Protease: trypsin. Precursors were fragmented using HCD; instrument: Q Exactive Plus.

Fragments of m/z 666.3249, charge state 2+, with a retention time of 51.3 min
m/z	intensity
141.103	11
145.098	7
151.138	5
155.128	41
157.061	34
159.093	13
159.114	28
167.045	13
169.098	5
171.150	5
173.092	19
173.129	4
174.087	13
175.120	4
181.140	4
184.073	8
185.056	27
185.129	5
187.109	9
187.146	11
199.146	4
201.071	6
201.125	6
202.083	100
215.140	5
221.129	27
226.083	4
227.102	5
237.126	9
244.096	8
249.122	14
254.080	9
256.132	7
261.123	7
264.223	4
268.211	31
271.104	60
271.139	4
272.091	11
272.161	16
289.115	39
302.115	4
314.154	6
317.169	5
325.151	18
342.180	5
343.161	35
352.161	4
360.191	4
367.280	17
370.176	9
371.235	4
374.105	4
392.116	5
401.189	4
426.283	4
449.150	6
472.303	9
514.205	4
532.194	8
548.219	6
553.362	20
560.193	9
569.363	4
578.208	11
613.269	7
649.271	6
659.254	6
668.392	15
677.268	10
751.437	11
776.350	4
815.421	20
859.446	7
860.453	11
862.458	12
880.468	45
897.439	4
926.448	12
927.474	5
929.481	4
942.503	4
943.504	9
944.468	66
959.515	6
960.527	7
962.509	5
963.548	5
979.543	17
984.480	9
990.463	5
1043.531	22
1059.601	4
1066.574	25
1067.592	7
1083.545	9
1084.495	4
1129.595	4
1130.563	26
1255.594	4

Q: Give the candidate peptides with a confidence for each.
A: SNSVEM[+15.9949]DWVLK[+8.0142] - firm

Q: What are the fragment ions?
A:
- y_1, 155.128
- imm(W), 159.093
- SV-CO internal, 159.114
- SV-H2O internal, 169.098
- a_2, 174.087
- b_2-H2O, 184.073
- b_2-NH3, 185.056
- SV internal, 187.109
- b_2, 202.083
- a_3, 261.123
- y_2, 268.211
- b_3-H2O, 271.104
- b_3-NH3, 272.091
- b_3, 289.115
- DW internal, 302.115
- y_3, 367.280
- b_4-H2O, 370.176
- M[+15.9949]DW internal, 449.150
- M[+15.9949]DWV internal, 548.219
- y_4, 553.362
- y_5, 668.392
- y_6, 815.421
- y_7-CH4SO, 880.468
- y_7-H2O, 926.448
- y_7, 944.468
- y_8, 1043.531
- y_9-CH4SO, 1066.574
- y_9, 1130.563

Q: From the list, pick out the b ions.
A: b2 and b3.

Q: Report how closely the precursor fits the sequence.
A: The m/z should be 666.3232 in theory, so the error is +2.5 ppm.